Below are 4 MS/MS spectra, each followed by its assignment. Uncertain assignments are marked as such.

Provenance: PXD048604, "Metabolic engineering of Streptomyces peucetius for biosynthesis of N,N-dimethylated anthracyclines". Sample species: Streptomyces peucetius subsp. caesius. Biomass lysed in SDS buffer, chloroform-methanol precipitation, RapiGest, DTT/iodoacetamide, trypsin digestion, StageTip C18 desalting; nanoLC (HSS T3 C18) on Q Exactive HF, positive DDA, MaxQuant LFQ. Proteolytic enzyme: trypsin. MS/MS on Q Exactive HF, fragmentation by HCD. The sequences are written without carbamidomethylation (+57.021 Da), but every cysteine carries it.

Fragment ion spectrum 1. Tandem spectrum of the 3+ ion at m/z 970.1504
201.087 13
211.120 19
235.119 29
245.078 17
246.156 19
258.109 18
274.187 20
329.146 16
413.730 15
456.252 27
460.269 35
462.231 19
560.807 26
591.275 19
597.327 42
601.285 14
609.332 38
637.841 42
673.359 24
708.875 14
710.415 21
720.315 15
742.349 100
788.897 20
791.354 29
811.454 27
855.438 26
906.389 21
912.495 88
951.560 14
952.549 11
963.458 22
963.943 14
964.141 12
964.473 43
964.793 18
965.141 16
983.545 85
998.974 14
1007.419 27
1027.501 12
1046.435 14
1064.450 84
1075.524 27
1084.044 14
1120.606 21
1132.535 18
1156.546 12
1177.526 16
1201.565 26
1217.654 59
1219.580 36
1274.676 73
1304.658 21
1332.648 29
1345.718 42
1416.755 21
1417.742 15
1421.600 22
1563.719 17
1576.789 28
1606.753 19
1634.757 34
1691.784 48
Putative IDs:
* ARVEGNDIGYGSICAAGPHATTLHWVR, probability 0.99
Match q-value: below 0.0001
Assigned peaks:
201.087 13 <?>
211.120 19 <b2-NH3>
235.119 29 <int. PH>
245.078 17 <?>
246.156 19 <?>
258.109 18 <?>
274.187 20 <y2>
329.146 16 <?>
413.730 15 <?>
456.252 27 <b4>
460.269 35 <y3>
462.231 19 <?>
560.807 26 <y9²⁺>
591.275 19 <?>
597.327 42 <y4>
601.285 14 <b12-H2O²⁺>
609.332 38 <y10²⁺>
637.841 42 <y11²⁺>
673.359 24 <y12²⁺>
708.875 14 <y13²⁺>
710.415 21 <y5>
720.315 15 <?>
742.349 100 <b7>
788.897 20 <y14²⁺>
791.354 29 <?>
811.454 27 <y6>
855.438 26 <b8>
906.389 21 <?>
912.495 88 <y7>
951.560 14 <?>
952.549 11 <?>
963.458 22 <b19²⁺>
963.943 14 <?>
964.141 12 <precursor-H2O³⁺>
964.473 43 <precursor-NH3³⁺>
964.793 18 <?>
965.141 16 <?>
983.545 85 <y8>
998.974 14 <b20²⁺>
1007.419 27 <?>
1027.501 12 <y19²⁺>
1046.435 14 <?>
1064.450 84 <?>
1075.524 27 <b10>
1084.044 14 <y20²⁺>
1120.606 21 <y9>
1132.535 18 <b11>
1156.546 12 <b23²⁺>
1177.526 16 <?>
1201.565 26 <b12-H2O>
1217.654 59 <y10>
1219.580 36 <b12>
1274.676 73 <y11>
1304.658 21 <a13>
1332.648 29 <b13>
1345.718 42 <y12>
1416.755 21 <y13>
1417.742 15 <?>
1421.600 22 <?>
1563.719 17 <b15>
1576.789 28 <y14>
1606.753 19 <?>
1634.757 34 <b16>
1691.784 48 <b17>

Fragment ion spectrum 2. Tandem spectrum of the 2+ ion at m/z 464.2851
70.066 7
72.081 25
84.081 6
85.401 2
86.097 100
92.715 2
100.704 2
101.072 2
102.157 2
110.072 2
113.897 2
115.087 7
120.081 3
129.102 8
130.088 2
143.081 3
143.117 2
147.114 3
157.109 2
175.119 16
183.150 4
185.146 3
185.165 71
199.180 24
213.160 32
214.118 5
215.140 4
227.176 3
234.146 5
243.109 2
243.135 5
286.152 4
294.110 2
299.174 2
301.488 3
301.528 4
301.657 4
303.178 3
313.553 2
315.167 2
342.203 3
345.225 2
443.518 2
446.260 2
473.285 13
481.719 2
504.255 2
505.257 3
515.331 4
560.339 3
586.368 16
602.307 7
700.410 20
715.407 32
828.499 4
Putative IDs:
* VLELGLQR, probability 0.50
* VIELGLQR, probability 0.50
Assigned peaks for the first candidate:
70.066 7 <?>
72.081 25 <immonium V>
84.081 6 <?>
85.401 2 <?>
86.097 100 <immonium L/I>
92.715 2 <?>
100.704 2 <?>
101.072 2 <immonium Q>
102.157 2 <?>
110.072 2 <?>
113.897 2 <?>
115.087 7 <?>
120.081 3 <?>
129.102 8 <?>
130.088 2 <?>
143.081 3 <?>
143.117 2 <?>
147.114 3 <?>
157.109 2 <y1-H2O>
175.119 16 <y1>
183.150 4 <?>
185.146 3 <?>
185.165 71 <a2>
199.180 24 <?>
213.160 32 <b2>
214.118 5 <?>
215.140 4 <int. LE-CO>
227.176 3 <?>
234.146 5 <?>
243.109 2 <?>
243.135 5 <int. LE>
286.152 4 <y2-NH3>
294.110 2 <?>
299.174 2 <int. GLQ>
301.488 3 <?>
301.528 4 <?>
301.657 4 <?>
303.178 3 <y2>
313.553 2 <?>
315.167 2 <?>
342.203 3 <b3>
345.225 2 <?>
443.518 2 <?>
446.260 2 <?>
473.285 13 <y4>
481.719 2 <?>
504.255 2 <?>
505.257 3 <?>
515.331 4 <?>
560.339 3 <?>
586.368 16 <y5>
602.307 7 <?>
700.410 20 <?>
715.407 32 <y6>
828.499 4 <y7>

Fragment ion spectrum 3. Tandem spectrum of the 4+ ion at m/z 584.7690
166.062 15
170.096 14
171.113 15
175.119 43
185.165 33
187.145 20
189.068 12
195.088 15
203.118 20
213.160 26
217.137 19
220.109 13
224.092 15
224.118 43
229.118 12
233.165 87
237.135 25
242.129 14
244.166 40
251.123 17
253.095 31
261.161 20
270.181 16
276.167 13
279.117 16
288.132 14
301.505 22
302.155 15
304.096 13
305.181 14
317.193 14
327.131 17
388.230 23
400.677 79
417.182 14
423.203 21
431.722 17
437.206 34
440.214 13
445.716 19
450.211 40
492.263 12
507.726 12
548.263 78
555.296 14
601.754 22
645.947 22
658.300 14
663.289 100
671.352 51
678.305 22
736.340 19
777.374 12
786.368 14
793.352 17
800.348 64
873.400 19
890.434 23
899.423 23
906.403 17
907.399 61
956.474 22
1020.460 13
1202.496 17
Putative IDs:
* WTLHGTGHMLGMDVHDCAAAR, probability 0.99
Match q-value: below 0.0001
Assigned peaks:
166.062 15 <?>
170.096 14 <?>
171.113 15 <?>
175.119 43 <y1>
185.165 33 <?>
187.145 20 <?>
189.068 12 <?>
195.088 15 <?>
203.118 20 <?>
213.160 26 <?>
217.137 19 <?>
220.109 13 <?>
224.092 15 <?>
224.118 43 <?>
229.118 12 <?>
233.165 87 <?>
237.135 25 <?>
242.129 14 <?>
244.166 40 <?>
251.123 17 <?>
253.095 31 <?>
261.161 20 <?>
270.181 16 <?>
276.167 13 <?>
279.117 16 <?>
288.132 14 <b2>
301.505 22 <?>
302.155 15 <int. MLG>
304.096 13 <int. GMD>
305.181 14 <?>
317.193 14 <y3>
327.131 17 <?>
388.230 23 <y4>
400.677 79 <y7²⁺>
417.182 14 <int. LGMD>
423.203 21 <?>
431.722 17 <?>
437.206 34 <?>
440.214 13 <?>
445.716 19 <b8²⁺>
450.211 40 <y8²⁺>
492.263 12 <?>
507.726 12 <y9²⁺>
548.263 78 <y5>
555.296 14 <?>
601.754 22 <y11²⁺>
645.947 22 <y18³⁺>
658.300 14 <y12²⁺>
663.289 100 <y6>
671.352 51 <?>
678.305 22 <?>
736.340 19 <?>
777.374 12 <?>
786.368 14 <?>
793.352 17 <?>
800.348 64 <y7>
873.400 19 <?>
890.434 23 <b8>
899.423 23 <y8>
906.403 17 <?>
907.399 61 <?>
956.474 22 <?>
1020.460 13 <?>
1202.496 17 <y11>

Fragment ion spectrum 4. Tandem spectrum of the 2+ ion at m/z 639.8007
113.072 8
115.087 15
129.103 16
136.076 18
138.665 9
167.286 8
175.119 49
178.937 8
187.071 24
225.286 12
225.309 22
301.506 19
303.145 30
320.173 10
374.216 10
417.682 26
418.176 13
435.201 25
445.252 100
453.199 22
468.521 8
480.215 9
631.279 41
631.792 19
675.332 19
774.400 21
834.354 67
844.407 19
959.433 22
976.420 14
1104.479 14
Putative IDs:
* YRDFHDAAQR, probability 0.90
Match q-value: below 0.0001
Assigned peaks:
113.072 8 <?>
115.087 15 <?>
129.103 16 <?>
136.076 18 <immonium Y>
138.665 9 <?>
167.286 8 <?>
175.119 49 <y1>
178.937 8 <?>
187.071 24 <int. DA>
225.286 12 <?>
225.309 22 <?>
301.506 19 <?>
303.145 30 <b2-NH3>
320.173 10 <b2>
374.216 10 <y3>
417.682 26 <b6²⁺>
418.176 13 <b3-NH3>
435.201 25 <b3>
445.252 100 <y4>
453.199 22 <b7²⁺>
468.521 8 <?>
480.215 9 <?>
631.279 41 <?>
631.792 19 <?>
675.332 19 <?>
774.400 21 <?>
834.354 67 <b6>
844.407 19 <y7>
959.433 22 <y8>
976.420 14 <b8>
1104.479 14 <b9>